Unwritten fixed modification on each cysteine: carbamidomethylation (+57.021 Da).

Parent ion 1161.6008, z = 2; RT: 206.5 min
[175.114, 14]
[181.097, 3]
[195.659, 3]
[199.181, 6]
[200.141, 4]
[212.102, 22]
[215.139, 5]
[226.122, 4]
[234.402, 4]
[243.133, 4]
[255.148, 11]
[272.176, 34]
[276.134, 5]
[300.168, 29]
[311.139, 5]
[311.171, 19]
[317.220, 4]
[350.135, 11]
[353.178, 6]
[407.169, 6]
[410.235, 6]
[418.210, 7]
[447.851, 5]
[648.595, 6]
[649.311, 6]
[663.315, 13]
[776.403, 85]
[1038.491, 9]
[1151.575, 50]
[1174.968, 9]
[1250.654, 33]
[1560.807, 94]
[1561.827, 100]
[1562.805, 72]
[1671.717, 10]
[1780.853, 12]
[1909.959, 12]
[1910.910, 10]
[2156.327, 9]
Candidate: WLIEGYPNVVLFDIGSSAWR
Est. probability: 90%
PTMs: none; Monoisotopic mass: 2321.1845 Da; Precursor error: +1.1 ppm; Explained intensity: 55%; Bond coverage: 7 of 19; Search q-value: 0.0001; Protein: Glycogen [starch] synthase (A0A3Q0KCW2); Taxon: Schistosoma mansoni; Measured neutral mass: 2321.187 Da
Fragment assignments: [(663.315, "y6"), (776.403, "y7"), (1038.491, "y9"), (1151.575, "y10"), (1250.654, "y11"), (1560.807, "y14"), (300.168, "b2"), (272.176, "a2"), (212.102, "int PN"), (215.139, "int IE-CO"), (243.133, "int IE"), (311.171, "int PNV"), (350.135, "int EGY"), (410.235, "int PNVV")]

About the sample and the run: Source organism: Schistosoma mansoni. Recorded for this sample: material: male posterior third (back end); time: adult, 45 days after mouse infection; sex: male. Digestion enzyme: trypsin.